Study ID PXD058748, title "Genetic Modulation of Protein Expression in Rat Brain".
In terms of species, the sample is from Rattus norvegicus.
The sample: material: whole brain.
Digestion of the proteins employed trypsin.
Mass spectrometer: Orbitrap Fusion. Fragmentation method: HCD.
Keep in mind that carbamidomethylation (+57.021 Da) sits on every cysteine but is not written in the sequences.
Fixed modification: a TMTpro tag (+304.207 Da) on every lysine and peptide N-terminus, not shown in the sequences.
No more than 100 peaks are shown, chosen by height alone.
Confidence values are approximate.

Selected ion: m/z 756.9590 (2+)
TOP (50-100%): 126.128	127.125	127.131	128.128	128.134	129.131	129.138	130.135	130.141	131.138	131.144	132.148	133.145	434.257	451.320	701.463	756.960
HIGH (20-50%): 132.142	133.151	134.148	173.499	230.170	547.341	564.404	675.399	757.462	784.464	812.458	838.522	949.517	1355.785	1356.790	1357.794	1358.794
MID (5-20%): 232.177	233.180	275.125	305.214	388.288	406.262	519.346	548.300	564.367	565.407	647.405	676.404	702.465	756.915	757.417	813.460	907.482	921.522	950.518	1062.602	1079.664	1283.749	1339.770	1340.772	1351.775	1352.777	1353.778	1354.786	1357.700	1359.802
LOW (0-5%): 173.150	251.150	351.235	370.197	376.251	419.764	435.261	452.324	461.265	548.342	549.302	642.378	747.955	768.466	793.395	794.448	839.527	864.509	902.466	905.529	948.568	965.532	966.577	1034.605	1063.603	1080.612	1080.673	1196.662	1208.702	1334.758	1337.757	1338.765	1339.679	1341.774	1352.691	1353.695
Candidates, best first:
  EIQHHLK, probability 80%
  ELQHHLK, probability 20%
Observed mass: 1511.903 Da
Ions assigned (top candidate):
128.134 reporter
756.960 prec++
131.144 reporter
126.128 reporter
129.131 reporter
130.141 reporter
129.138 reporter
127.131 reporter
127.125 reporter
128.128 reporter
133.145 reporter
131.138 reporter
132.148 reporter
701.463 y3
130.135 reporter
451.320 y1
434.257 b1
564.404 y2
675.399 b3
757.462 prec++ 13C
134.148 reporter
133.151 reporter
812.458 b4
132.142 reporter
949.517 b5
547.341 b2
838.522 y4
784.464 a4
305.214 intact tag
1062.602 b6
921.522 a5
406.262 a1
950.518 b5 13C
702.465 y3 13C
647.405 a3
565.407 y2 13C
1079.664 y6
813.460 b4 13C
676.404 b3 13C
519.346 a2
275.125 int HH
839.527 y4 13C
1080.673 y6 13C
1034.605 a6
435.261 b1 13C
419.764 y4++
251.150 int HL
452.324 y1 13C
747.955 prec-H2O++
966.577 y5
794.448 b4-H2O
1063.603 b6 13C
548.342 b2 13C